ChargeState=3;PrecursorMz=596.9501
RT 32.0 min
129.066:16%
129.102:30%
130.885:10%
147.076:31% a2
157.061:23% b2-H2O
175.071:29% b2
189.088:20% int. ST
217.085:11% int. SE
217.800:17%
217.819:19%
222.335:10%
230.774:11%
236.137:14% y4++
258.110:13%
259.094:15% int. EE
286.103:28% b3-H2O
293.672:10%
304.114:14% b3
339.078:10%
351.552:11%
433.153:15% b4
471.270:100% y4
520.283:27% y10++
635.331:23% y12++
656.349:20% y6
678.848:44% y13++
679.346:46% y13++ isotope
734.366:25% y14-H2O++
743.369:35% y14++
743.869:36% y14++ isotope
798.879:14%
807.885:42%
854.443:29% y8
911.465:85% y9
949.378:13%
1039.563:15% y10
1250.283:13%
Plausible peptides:
- SSEESTEKGPTGQPQAR (confidence 0.99)
Modifications: none
Molecular formula: C71H117N23O31
Share of listed intensity explained: 74%
Precursor neutral mass: 1787.828 Da
Stretches of unproven order: T6-E7, P10-T11, G12-Q13, P14-R17

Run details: Organism of origin: Mus musculus. Sample details: material: testis; treatment: immunoprecipitation with anti-SPPL2c beads; extract: 0.5% DDM lysate, on-bead tryptic digest. Cleavage enzyme: trypsin. Instrument = Q Exactive HF.